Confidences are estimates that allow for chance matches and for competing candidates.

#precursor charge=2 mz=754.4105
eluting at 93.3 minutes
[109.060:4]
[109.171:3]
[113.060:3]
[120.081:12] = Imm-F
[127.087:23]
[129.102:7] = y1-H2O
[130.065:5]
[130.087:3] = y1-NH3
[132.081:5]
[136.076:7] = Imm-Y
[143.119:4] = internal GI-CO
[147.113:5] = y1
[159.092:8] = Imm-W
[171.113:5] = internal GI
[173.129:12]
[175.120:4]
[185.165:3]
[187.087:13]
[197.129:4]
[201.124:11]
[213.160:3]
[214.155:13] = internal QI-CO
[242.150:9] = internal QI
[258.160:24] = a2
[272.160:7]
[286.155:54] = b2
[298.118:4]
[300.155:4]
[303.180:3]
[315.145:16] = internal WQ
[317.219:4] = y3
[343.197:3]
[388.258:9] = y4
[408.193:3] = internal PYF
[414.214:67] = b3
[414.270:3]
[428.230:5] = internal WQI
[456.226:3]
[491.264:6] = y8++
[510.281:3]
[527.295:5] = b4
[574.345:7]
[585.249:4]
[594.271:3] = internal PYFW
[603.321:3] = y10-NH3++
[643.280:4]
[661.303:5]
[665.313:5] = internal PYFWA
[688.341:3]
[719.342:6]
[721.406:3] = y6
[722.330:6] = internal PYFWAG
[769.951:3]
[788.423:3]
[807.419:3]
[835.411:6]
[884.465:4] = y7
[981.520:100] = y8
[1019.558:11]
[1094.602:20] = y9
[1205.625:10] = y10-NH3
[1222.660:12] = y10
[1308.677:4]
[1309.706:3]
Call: VWQIPYFWAGIK [0.99]
Molecular formula: C78H106N16O15; Theoretical neutral mass: 1506.8024 Da; Explained intensity: 70%; Bond coverage: 8 of 11; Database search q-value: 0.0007; Order not shown by the fragments: V1-W2, F7-W8, G10-I11

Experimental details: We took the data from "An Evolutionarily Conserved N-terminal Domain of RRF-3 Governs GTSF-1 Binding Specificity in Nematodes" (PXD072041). Organisms in this study: Caenorhabditis briggsae and Pristionchus pacificus. The study tests whether the nematode GTSF-1 binds the RNA-dependent RNA polymerase RRF-3, rather than PIWI, across nematode species, and maps the binding domain. Immunoprecipitation with mass spectrometry of GTSF-1 from gravid adult lysates of C. briggsae and P. pacificus was compared with rabbit IgG control pull-downs or gtsf-1 deletion animals, with 4 biological replicates. Recorded for this sample: material: whole animals (gravid adults); genotype: wild type; treatment: IgG control (rabbit IgG); time: adult; extract: immunoprecipitation. The proteins underwent trypsin digestion. The instrument was Q Exactive Plus, and the fragmentation method was HCD.